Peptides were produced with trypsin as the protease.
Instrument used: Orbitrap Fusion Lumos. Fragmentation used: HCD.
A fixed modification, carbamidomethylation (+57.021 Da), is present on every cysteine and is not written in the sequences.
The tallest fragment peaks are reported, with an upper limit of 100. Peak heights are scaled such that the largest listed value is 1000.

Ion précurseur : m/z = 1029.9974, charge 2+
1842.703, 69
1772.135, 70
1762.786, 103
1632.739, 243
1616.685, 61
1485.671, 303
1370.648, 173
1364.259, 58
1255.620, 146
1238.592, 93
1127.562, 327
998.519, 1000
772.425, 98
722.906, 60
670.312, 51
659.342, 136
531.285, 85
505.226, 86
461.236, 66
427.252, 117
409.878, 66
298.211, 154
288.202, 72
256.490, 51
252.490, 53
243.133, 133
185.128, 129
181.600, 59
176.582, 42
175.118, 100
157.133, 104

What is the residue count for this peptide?
Number of residues: 17.

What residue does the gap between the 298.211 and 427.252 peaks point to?
Difference 129.041, in line with glutamate (E) (residue mass 129.043).

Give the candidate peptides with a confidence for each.
  ALLEFDDQEPQ(deam)LQNEIR (confidence 95%)

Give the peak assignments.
[(157.133, "a2"), (175.118, "y1"), (185.128, "b2"), (243.133, "LE internal"), (288.202, "y2"), (298.211, "b3"), (427.252, "b4"), (505.226, "LEFD internal"), (531.285, "y4"), (659.342, "y5"), (772.425, "y6"), (998.519, "y8"), (1127.562, "y9"), (1238.592, "y10-NH3"), (1255.620, "y10"), (1370.648, "y11"), (1485.671, "y12"), (1632.739, "y13")]

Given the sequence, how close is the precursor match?
Calculated m/z 1030.0026 implies an error of -5.0 ppm.

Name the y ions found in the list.
y1, y2, y4, y5, y6, y8, y9, y10, y11, y12 and y13.

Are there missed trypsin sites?
None were missed.